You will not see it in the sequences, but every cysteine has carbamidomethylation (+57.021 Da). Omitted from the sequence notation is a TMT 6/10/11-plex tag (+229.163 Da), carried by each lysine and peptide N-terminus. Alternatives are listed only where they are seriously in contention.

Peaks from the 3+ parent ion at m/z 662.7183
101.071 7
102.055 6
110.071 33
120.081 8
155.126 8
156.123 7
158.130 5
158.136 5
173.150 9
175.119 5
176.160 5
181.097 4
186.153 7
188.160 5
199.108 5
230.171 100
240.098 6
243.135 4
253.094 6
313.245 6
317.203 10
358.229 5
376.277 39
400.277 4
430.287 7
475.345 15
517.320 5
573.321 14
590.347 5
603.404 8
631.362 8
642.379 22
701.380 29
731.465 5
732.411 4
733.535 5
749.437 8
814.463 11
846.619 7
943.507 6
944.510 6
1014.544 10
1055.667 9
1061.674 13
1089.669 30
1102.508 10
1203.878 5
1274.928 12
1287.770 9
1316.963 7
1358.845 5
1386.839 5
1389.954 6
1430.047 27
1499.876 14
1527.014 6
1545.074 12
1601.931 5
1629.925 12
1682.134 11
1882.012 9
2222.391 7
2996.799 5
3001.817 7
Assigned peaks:
* 230.171 = cleaved tag
* 376.277 = y1
* 701.380 = b4
* 475.345 = y2
* 573.321 = b3
* 814.463 = b5
* 1014.544 = b7
* 603.404 = y3
* 101.071 = immonium Q
* 944.510 = b6 iso1
* 102.055 = immonium E
* 943.507 = b6
* 358.229 = b1
* 731.465 = y4
Potential peptides:
  QSQQLEALQQQVK	very high
Molecular formula: C80[13C]8H150N22[15N]2O27 | Monoisotopic mass: 1985.1311 Da | Error: +1.0 ppm | Bonds covered: 10 of 12 | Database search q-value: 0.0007 | Protein match: Ankycorbin (RAI14, Q9P0K7) | Position in protein: 914-926 | Order taken from the database: S2-Q3, L8-Q9

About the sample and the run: The sample was prepared from Homo sapiens. The sample: strain: iPSC line with NKX2-1 GFP and SFTPC tdTomato reporters; material: iPSC-derived alveolar epithelial type 2 cells; genotype: doxycycline-inducible KRAS G12D in AAVS1; extract: whole proteome; tmt mix: doxycycline vs vehicle. Peptides were generated by digestion with trypsin. Source instrument: Q Exactive HF-X. Multiply charged fragments may be listed at their singly charged m/z, since the data were charge-deconvoluted.